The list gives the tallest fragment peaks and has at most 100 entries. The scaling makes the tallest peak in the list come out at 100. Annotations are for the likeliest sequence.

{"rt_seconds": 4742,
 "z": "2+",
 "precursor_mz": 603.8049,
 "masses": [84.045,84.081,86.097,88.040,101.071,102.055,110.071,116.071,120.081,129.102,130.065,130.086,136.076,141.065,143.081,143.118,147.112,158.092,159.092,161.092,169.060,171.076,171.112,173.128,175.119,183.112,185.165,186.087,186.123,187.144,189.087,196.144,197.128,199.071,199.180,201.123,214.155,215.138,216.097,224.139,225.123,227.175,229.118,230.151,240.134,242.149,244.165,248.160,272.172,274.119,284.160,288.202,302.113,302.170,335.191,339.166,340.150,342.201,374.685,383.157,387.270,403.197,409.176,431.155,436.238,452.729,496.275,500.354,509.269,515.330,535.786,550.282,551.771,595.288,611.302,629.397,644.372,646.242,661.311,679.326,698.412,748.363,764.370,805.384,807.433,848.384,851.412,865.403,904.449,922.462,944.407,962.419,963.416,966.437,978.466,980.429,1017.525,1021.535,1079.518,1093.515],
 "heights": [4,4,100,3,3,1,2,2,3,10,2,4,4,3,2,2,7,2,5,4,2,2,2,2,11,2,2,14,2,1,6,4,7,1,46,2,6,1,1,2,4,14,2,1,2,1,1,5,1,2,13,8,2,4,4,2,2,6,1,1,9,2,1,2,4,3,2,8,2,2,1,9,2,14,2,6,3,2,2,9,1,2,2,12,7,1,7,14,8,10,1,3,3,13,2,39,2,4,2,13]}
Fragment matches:
147.112  y(1) +K
248.160  y(2) +T
335.191  y(3) +S
436.238  y(4) +T
550.282  y(5) +N
679.326  y(6) +E
865.403  y(7) +W
980.429  y(8) +D
1093.515  y(9) +L
227.175  b(2) +IL
342.201  b(3) +D
129.102  y(1)-18
130.086  y(1)-17
230.151  y(2)-18
661.311  y(6)-18
848.384  y(7)-17
962.419  y(8)-18
199.180  a(2)
595.288  precursor-17^2
161.092  TS-28 internal
171.076  TS-18 internal
189.087  TS internal
201.123  LD-28 internal
216.097  NT internal
229.118  LD internal
274.119  DW-28 internal
302.113  DW internal
431.155  DWE internal
84.045  imm E-18
84.081  imm K-17
86.097  imm L/I
88.040  imm D
102.055  imm E
159.092  imm W
963.416  y(8)-18 M+1
Best hit: ILDWENTSTK
Posterior probability: 99%
Close rivals: n/a
Calculated mass: 1205.5928 Da
Matched intensity: 59%
Cleavages seen: 9 of 9
Precursor neutral mass: 1205.595 Da

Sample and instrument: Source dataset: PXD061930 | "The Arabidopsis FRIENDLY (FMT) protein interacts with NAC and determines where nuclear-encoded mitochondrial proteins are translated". Organism of origin: Arabidopsis thaliana. Recorded for this sample: material: seedlings; time: 8 days growth, 6 h biotin labelling; medium: liquid medium; extract: streptavidin-purified biotinylated proteins, on-bead trypsin digest. Protease used: trypsin. The mass spectrometer used for acquisition was Q Exactive Plus.